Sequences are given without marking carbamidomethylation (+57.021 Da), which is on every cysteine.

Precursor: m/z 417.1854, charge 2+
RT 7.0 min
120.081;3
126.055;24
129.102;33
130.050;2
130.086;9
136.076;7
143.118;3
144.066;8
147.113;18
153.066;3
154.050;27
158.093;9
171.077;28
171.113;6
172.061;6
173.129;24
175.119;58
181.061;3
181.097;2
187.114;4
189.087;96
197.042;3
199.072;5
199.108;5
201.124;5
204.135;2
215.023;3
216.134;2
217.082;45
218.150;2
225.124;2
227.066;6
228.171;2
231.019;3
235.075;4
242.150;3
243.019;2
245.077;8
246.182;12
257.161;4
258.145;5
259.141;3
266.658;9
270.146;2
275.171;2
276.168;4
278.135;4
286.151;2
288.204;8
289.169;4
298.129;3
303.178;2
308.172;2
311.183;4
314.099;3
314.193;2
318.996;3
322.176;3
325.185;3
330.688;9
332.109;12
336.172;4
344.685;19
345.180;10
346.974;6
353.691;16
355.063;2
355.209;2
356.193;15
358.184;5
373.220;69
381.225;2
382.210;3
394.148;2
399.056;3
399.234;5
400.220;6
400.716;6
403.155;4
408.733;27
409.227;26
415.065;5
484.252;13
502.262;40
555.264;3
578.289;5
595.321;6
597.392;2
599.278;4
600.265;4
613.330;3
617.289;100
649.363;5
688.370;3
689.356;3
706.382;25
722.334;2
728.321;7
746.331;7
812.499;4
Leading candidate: SEDEPTR
Estimated probability: 0.99
Calculated mass: 832.3563 Da; Explained intensity: 49%; Cleavages seen: 6 of 6; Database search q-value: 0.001; Observed mass: 832.356 Da; Order not shown by the fragments: none
Ions assigned: y1-NH3 (158.093); int(PT-CO) (171.113); y1 (175.119); int(PT-H2O) (181.097); a2 (189.087); b2-H2O (199.072); int(PT) (199.108); b2 (217.082); int(ED-H2O) (227.066); int(ED) (245.077); y2-NH3 (259.141); y2 (276.168); b3-H2O (314.099); b3 (332.109); y3-H2O (355.209); y3-NH3 (356.193); y3 (373.220); y4-H2O (484.252); y4 (502.262); y5-H2O (599.278); y5-NH3 (600.265); y5 (617.289); y6-H2O (728.321); y6 (746.331)

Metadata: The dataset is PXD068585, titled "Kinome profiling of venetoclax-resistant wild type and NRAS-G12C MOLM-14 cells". Source species: Homo sapiens. Cleaved with trypsin. Fragment spectra were generated by HCD and measured on Q Exactive HF.